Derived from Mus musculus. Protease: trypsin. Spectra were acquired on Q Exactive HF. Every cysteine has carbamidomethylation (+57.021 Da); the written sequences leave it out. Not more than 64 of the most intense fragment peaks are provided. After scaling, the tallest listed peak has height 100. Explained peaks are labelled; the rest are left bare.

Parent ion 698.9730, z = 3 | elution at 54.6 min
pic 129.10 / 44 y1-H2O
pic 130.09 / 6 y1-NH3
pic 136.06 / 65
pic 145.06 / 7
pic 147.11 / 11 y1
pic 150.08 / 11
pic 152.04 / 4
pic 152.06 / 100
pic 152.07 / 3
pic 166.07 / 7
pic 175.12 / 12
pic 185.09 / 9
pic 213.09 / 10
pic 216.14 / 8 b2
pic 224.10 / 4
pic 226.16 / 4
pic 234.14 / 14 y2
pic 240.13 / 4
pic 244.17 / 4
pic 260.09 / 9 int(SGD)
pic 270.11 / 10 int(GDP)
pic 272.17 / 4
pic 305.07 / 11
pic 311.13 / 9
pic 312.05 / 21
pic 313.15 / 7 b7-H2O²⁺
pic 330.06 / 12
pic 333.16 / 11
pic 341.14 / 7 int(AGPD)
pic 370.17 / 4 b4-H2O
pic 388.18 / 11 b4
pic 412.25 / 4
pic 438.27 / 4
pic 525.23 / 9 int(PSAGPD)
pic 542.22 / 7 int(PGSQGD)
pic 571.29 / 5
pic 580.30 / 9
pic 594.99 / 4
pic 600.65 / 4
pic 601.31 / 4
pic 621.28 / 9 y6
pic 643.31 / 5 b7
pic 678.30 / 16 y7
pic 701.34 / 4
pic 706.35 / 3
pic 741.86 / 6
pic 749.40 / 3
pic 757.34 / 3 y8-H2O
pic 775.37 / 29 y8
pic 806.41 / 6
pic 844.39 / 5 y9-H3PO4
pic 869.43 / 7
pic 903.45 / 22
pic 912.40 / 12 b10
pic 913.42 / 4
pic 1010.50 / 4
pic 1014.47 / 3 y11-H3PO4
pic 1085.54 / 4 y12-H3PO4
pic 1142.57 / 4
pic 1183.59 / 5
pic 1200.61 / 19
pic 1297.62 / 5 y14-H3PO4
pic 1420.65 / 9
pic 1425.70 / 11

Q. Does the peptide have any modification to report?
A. Yes. The peptide carries the following: phosphorylation on S14.

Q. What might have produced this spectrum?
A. KSGDPSAGPDAGLS[Phospho]PGSQGDSK
Est. probability: 99%
Lower-ranked matches: nothing close